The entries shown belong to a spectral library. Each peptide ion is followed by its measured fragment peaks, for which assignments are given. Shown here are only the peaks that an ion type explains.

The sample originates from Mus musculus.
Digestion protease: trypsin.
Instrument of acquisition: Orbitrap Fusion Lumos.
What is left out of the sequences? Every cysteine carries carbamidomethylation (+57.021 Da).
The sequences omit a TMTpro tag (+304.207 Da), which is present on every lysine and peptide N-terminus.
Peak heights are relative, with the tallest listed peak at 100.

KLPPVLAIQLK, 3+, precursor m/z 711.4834
197.128 <6> int PV; 294.181 <9> int PPV; 305.214 <25> intact tag; 407.265 <9> int LPPV; 451.320 <96> y1
478.302 <14> int PPVLA; 564.404 <45> y2; 591.386 <7> int PPVLAI; 675.436 <17> y3-NH3; 692.463 <28> y3
737.516 <75> b1; 805.546 <19> y4; 822.605 <21> a2; 850.600 <100> b2; 876.583 <17> y5
947.653 <24> b3; 989.663 <14> y6; 1115.779 <42> a5; 1143.774 <69> b5; 1256.857 <58> b6
1282.842 <17> y9; 1327.895 <52> b7; 1440.980 <9> b8
Probability: 0.99

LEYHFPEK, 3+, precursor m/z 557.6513
110.071 <74> immonium H; 120.081 <17> immonium F; 136.076 <16> immonium Y; 199.108 <4> int PE-CO; 227.102 <2> int PE
257.140 <5> int HF-CO; 273.134 <3> int YH-CO; 285.134 <3> int HF; 301.129 <4> int YH; 305.214 <16> intact tag
390.303 <8> a1; 418.298 <21> b1; 451.320 <46> y1; 519.346 <4> a2; 547.341 <69> b2
562.351 <4> y2-H2O; 580.362 <18> y2; 677.415 <71> y3; 682.409 <24> a3; 710.404 <100> b3
819.468 <22> a4; 824.482 <7> y4; 847.462 <21> b4
Probability: 0.99

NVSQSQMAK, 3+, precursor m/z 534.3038
198.087 <16> int SQ-H2O; 216.098 <24> int SQ; 305.214 <24> intact tag; 391.262 <5> a1; 419.257 <100> b1
451.320 <90> y1; 490.331 <22> a2; 518.326 <89> b2; 522.357 <97> y2; 577.362 <4> a3
587.347 <52> b3-H2O; 605.357 <54> b3; 653.397 <47> y3; 705.421 <7> a4; 715.405 <9> b4-H2O
733.416 <27> b4; 764.429 <9> y4-NH3; 781.454 <4> y4; 802.437 <16> b5-H2O; 820.447 <13> b5
868.487 <5> y5; 948.506 <8> b6
Probability: 0.99